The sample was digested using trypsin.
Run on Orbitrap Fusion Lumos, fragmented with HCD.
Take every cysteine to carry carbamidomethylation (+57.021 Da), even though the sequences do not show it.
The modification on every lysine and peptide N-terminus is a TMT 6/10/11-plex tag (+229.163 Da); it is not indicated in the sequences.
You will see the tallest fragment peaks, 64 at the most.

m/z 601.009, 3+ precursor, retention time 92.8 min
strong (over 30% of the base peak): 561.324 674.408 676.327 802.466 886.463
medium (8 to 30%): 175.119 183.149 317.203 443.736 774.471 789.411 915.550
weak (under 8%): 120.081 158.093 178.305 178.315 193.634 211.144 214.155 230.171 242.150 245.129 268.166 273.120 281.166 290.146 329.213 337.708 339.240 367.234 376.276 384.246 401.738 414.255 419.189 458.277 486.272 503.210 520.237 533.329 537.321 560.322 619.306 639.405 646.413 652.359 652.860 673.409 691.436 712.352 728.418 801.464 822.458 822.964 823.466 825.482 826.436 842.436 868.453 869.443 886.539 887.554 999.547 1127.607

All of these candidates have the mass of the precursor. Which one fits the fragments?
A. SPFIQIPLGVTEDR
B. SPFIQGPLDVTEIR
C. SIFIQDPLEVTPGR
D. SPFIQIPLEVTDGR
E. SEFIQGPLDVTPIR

A. b and y ions matched in the spectrum: 17 for A, 8 for B, 2 for C, 13 for D and 2 for E.

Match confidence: very strong
Identified fragments: y8 886.463; b5 802.466; b3 561.324; b4 674.408; y6 676.327; y7 789.411; int(IP-28) 183.149; y1 175.119; b6 915.550; y8^2 443.736; b1 317.203; a5 774.471; a4 646.413; y4 520.237; y9 999.547; y2 290.146; a3 533.329; int(PLG) 268.166; int(IP) 211.144; y8-17 869.443; y8-18 868.453; y5 619.306; int(IQ) 242.150; cleaved tag 230.171; imm F 120.081; int(PLGV) 367.234; a6 887.554; y2-17 273.120; int(IQ-28) 214.155; int(PFIQ) 486.272; y4-17 503.210; b2 414.255; y10 1127.607; int(PF) 245.129; y3 419.189; y1-17 158.093